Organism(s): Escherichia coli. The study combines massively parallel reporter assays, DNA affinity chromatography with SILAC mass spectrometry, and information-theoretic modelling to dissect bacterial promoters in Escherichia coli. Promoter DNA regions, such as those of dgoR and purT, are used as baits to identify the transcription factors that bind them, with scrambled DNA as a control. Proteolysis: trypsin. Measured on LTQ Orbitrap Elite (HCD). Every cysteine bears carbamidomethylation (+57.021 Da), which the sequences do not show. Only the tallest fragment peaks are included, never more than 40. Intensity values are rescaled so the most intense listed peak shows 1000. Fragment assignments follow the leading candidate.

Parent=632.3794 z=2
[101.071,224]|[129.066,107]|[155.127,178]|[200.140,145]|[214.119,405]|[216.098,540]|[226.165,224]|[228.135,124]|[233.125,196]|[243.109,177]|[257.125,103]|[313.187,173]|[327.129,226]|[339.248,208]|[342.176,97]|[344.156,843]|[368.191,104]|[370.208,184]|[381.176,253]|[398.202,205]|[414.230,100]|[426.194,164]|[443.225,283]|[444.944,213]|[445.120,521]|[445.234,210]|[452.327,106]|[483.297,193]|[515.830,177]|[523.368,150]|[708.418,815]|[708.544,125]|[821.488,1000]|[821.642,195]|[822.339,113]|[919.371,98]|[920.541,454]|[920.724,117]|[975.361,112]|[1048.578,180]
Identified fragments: 101.071 -> imm. Q | 155.127 -> y1 | 216.098 -> b2 | 226.165 -> y2 | 257.125 -> int GQA | 313.187 -> int QAL | 327.129 -> b3-NH3 | 339.248 -> y3 | 342.176 -> int NQV | 344.156 -> b3 | 370.208 -> int LGQA | 426.194 -> b4-NH3 | 443.225 -> b4 | 452.327 -> y4 | 523.368 -> y5
Rank 1: TNQVLGQALLAK[+8.0142] (very strong, 99%)
Modifications: a heavy SILAC label on K12
Elemental formula: C49[13C]6H98N14[15N]2O17
Mass error: +0.4 ppm
Bond coverage: 8 of 11
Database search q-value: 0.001
Observed mass: 1262.744 Da
Order not fixed by the main ion series: T1-N2, L5-Q7